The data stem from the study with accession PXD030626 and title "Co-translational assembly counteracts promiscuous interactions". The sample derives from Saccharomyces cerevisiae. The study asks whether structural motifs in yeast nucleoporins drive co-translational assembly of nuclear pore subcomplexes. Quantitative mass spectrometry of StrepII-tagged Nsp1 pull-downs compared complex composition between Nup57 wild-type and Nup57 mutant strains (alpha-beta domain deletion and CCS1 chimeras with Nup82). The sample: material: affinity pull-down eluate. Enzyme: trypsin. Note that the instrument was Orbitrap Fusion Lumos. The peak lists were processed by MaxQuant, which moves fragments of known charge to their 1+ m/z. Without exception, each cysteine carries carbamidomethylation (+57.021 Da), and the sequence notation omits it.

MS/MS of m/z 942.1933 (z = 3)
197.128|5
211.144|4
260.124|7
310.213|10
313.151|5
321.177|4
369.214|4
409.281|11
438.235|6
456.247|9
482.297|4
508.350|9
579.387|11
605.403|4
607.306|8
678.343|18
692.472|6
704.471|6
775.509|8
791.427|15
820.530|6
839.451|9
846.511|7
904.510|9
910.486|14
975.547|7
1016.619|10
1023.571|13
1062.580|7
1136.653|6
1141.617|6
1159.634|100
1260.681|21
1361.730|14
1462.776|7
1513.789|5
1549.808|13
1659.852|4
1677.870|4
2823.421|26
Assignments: 321.177 y3, 607.306 y6, 678.343 y7, 791.427 y8, 904.510 y9, 975.547 y10, 1062.580 y11, 1159.634 y12, 1260.681 y13, 1361.730 y14, 1462.776 y15, 1549.808 y16, 1677.870 y17, 1136.653 y23²⁺, 260.124 b3, 456.247 b5, 1141.617 y12-H2O, 1659.852 y17-H2O, 438.235 b5-H2O, 846.511 b9-H2O, 1016.619 b11-H2O, 197.128 PV internal, 211.144 PI internal, 310.213 VPI internal, 369.214 ATPV internal, 409.281 VPIV internal, 482.297 PSALI internal, 508.350 PIVVV internal, 579.387 PIVVVA internal, 605.403 PVPIVV internal
Sequence: SATPVPIVVVALQSTTTPSALIANATSSK
Confidence: 99%
Molecular formula: C124H214N32O42
Monoisotopic mass: 2823.5593 Da
Bonds covered: 16 of 28
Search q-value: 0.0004
From protein: Putative proline--tRNA ligase YHR020W (YHR020W, P38708)
Position in protein: 36-64